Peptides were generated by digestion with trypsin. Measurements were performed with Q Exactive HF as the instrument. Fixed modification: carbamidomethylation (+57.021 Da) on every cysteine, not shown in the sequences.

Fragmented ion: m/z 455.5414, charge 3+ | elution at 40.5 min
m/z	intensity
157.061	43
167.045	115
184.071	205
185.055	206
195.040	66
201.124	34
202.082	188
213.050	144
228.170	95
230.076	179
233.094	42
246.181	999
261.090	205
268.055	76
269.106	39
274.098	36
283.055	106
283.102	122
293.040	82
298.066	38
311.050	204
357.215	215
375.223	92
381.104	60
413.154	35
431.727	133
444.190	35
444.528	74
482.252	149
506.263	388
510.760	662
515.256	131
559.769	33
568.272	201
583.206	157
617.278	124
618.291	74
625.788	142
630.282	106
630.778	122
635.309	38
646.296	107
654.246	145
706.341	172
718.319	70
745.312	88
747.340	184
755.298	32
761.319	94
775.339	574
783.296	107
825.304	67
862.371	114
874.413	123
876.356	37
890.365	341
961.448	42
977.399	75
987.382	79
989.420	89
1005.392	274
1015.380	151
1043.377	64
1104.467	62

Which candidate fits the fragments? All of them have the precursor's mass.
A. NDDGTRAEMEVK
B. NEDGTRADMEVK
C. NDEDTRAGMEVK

A, namely NDDGTRAEMEVK.

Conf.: high
Annotation:
202.082  a2
213.050  b2-NH3
228.170  y2-H2O
230.076  b2
233.094  int. EM-CO
246.181  y2
261.090  int. EM
357.215  y3-H2O
375.223  y3
431.727  y7^2+
482.252  y8^2+
506.263  y4
510.760  y9^2+
568.272  y10^2+
617.278  y11-NH3^2+
625.788  y11^2+
635.309  y5
706.341  y6